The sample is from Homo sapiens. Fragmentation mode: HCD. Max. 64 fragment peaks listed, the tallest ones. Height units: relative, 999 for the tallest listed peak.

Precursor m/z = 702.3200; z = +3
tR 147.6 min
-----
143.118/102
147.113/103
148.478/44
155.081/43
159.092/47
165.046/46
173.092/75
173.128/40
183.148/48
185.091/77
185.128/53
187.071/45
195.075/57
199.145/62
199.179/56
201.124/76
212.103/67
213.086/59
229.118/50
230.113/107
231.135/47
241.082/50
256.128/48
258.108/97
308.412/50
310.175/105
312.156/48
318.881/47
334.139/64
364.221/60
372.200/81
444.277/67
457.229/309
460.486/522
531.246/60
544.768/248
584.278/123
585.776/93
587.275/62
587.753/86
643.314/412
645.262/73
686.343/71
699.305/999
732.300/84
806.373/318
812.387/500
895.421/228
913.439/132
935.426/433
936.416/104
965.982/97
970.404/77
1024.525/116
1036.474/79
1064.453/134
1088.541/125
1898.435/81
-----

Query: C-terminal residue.
Lysine (K)

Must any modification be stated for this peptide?
No, none.

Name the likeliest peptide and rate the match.
TRNPDDITQEEYGEFYK
Est. probability: 0.99

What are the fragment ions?
147.11 y1; 310.18 y2; 643.31 y5; 806.37 y6; 935.43 y7; 1064.45 y8; 372.20 b3; 584.28 b5; 699.31 b6; 812.39 b7; 913.44 b8; 457.23 b8 2+; 585.78 b10 2+; 587.75 y9-H2O 2+; 895.42 b8-H2O; 185.09 int. PD-CO; 187.07 int. GE; 201.12 int. DI-CO; 212.10 int. NP; 213.09 int. PD; 229.12 int. DI; 230.11 int. TQ; 258.11 int. QE; 334.14 int. GEF

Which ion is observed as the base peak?
The peak at m/z 699.305 comes from b6, that is, the first 6 residues (TRNPDD), charge 1+.

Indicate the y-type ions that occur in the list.
y1, y2, y5, y6, y7 and y8.

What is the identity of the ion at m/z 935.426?
Peak m/z 935.426 -> y7: the last 7 residues (EYGEFYK), charge 1+.

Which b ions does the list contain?
b3, b5, b6, b7, b8 and b10.